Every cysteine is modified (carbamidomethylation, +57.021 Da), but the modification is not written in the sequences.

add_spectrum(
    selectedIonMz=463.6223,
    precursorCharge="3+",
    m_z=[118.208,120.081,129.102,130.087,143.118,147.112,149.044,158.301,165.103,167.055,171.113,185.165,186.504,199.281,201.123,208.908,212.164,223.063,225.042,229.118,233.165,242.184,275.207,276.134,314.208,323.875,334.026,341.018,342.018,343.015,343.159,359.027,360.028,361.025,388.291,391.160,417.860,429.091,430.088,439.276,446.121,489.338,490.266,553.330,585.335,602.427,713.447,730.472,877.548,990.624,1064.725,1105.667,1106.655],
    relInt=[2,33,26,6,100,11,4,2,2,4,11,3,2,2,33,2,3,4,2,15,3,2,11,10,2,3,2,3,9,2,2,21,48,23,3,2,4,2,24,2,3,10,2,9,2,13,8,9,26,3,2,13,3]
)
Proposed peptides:
- GIIN(deam)LFQLTIKK (0.99)
PTMs: deamidation on N4
Molecular formula: C66H113N15O17
Theoretical neutral mass: 1387.8439 Da
Precursor mass error: +0.9 ppm
Cleavages seen: 10 of 11
Measured neutral mass: 1387.845 Da
Residues whose order the peaks leave open: G1-I2
Labelled peaks: 120.081 F immonium | 129.102 y1-H2O | 130.087 y1-NH3 | 143.118 a2 | 147.112 y1 | 171.113 b2 | 201.123 IN(deam)-CO internal | 229.118 IN(deam) internal | 242.184 IK internal | 275.207 y2 | 276.134 FQ internal | 388.291 y3 | 439.276 y7 2+ | 489.338 y4 | 490.266 FQLT internal | 553.330 y9 2+ | 602.427 y5 | 713.447 y6-NH3 | 730.472 y6 | 877.548 y7 | 990.624 y8 | 1105.667 y9 | 1106.655 y9 isotope

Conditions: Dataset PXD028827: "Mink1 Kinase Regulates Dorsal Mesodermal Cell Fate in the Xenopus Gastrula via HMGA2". The origin of the sample is Xenopus tropicalis. Sample details: material: whole embryo lysate, soluble fraction; genotype: mink1 crispant; treatment: Cas9 with mink1 sgRNA injection; time: stage 10. Analysis was carried out on LTQ Orbitrap Elite.